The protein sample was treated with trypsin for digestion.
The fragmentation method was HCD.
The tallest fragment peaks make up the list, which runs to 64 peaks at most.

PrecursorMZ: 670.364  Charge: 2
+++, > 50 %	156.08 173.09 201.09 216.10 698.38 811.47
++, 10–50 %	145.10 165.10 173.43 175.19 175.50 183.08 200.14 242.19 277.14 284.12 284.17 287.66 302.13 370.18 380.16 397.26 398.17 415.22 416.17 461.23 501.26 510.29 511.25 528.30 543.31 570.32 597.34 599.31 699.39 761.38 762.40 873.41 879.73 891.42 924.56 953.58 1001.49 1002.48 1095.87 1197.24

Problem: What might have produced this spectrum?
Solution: EATNILTAELKH (0.99)

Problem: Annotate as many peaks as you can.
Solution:
- 156.08: y1
- 173.09: a2
- 183.08: b2-H2O
- 201.09: b2
- 216.10: TN internal
- 242.19: LK internal
- 284.12: b3-H2O
- 302.13: b3
- 397.26: y3
- 398.17: b4-H2O
- 415.22: LTAE internal
- 416.17: b4
- 511.25: b5-H2O
- 570.32: y10++
- 597.34: y5
- 698.38: y6
- 811.47: y7
- 924.56: y8

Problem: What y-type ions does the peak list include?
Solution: y1, y3, y5, y6, y7, y8 and y10.

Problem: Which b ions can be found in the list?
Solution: b2, b3 and b4.

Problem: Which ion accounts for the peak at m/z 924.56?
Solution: It is y8 at m/z 924.56: the last 8 residues (ILTAELKH), charge 1+.